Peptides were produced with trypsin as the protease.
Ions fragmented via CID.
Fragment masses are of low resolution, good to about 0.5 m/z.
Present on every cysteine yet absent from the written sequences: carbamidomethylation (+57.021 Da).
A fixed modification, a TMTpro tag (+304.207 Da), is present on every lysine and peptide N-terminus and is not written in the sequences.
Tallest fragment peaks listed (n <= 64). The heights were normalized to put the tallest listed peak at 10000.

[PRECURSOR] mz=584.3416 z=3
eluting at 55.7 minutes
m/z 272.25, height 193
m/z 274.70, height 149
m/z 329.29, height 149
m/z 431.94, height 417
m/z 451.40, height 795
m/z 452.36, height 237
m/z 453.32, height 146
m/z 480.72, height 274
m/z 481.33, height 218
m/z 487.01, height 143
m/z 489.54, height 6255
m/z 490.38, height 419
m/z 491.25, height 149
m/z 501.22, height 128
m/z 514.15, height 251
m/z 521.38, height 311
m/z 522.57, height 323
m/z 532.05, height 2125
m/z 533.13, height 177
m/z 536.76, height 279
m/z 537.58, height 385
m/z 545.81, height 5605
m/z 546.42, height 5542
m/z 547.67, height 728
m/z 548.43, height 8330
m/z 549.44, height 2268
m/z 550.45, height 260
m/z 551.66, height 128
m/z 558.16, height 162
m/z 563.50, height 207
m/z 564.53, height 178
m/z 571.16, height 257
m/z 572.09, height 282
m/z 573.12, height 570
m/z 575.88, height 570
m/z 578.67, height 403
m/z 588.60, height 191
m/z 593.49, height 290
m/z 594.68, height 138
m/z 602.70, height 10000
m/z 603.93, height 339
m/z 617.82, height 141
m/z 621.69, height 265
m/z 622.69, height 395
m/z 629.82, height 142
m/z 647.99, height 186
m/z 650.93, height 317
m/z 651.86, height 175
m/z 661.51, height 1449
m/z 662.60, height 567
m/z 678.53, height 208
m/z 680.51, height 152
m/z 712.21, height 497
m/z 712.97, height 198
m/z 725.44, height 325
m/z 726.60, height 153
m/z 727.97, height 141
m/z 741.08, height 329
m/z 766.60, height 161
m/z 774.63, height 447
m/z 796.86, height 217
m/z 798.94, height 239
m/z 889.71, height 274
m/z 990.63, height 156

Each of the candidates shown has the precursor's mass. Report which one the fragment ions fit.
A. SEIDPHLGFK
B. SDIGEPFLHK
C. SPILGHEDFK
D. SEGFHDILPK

D

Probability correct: 99%
Peak identities: [(451.40, "y1"), (548.43, "y2"), (661.51, "y3"), (774.63, "y4"), (889.71, "y5"), (521.38, "b2"), (725.44, "b4"), (431.94, "b5^2"), (489.54, "b6^2"), (545.81, "b7^2"), (602.70, "b8^2"), (650.93, "b9^2"), (452.36, "y1 13C"), (549.44, "y2 13C"), (662.60, "y3 13C"), (726.60, "b4 13C")]